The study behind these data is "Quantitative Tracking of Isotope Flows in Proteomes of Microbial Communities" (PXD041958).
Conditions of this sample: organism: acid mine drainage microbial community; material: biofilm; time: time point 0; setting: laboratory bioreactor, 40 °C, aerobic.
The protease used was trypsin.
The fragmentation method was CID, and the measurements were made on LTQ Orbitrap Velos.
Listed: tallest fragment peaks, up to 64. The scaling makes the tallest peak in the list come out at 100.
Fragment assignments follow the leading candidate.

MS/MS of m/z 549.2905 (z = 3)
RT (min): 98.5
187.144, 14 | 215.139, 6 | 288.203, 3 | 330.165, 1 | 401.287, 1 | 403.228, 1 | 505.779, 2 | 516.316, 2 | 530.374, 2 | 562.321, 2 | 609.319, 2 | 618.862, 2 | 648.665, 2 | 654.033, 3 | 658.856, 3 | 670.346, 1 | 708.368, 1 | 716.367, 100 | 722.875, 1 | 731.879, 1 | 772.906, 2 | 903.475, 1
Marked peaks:
m/z 903.475: y7
m/z 609.319: y10++ +QSV
m/z 658.856: y11++ +V
m/z 716.367: y12++ +D
m/z 772.906: y13++ +I
m/z 215.139: b2 +TI
m/z 330.165: b3 +D
m/z 187.144: a2
Call: TIDVQSVIDFMHIK, probable, 90%
Monoisotopic mass: 1644.8545 Da; Precursor mass error: -2.9 ppm; Intensity explained: 84%; Order taken from the database: Q5-V7, I8-K14